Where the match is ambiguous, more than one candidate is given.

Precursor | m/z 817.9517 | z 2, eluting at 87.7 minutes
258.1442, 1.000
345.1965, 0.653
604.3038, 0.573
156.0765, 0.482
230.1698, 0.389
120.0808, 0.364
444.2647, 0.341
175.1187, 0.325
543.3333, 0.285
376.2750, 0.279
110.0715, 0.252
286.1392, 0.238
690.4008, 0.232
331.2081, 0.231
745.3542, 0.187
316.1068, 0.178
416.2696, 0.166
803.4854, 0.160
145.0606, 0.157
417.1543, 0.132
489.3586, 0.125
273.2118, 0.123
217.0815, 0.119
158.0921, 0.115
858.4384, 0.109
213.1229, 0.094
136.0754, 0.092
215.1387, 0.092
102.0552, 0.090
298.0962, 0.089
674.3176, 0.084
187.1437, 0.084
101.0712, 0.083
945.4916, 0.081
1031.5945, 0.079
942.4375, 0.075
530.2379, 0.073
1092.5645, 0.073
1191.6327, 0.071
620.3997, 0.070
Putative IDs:
#1 [+229.1629]-DVVFLLDGSEGVR, probability 0.99
Modified residues: a TMT 6/10/11-plex tag on the N-terminus
Theoretical neutral mass: 1633.8878 Da
Mass error: +0.6 ppm
Cleavages seen: 8 of 12
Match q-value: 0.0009
Protein's organism: Homo sapiens
Precursor neutral mass: 1633.889 Da
Order not fixed by the main ion series: L6-D7, G8-E10, G11-V12
What each peak is: b1 at 345.1965, y6 at 604.3038, cleaved tag at 230.1698, immonium F at 120.0808, b2 at 444.2647, y1 at 175.1187, b3 at 543.3333, int LDG at 286.1392, b4 at 690.4008, y3 at 331.2081, a2 at 416.2696, b5 at 803.4854, int GS at 145.0606, int SE at 217.0815, y1-NH3 at 158.0921, immonium E at 102.0552, y9 at 945.4916, b7 at 1031.5945, y10 at 1092.5645, y11 at 1191.6327

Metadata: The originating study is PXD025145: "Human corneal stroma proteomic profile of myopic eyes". The analysed material came from Homo sapiens. Sample conditions: run type: fraction series; material: corneal stroma tissue (surgical lenticule); clinical group: myopia; tmt channels: low myopia (3 pools) and high myopia (3 pools); fraction: fraction 5. Proteolysis was carried out with trypsin. Instrument: Q Exactive, HCD.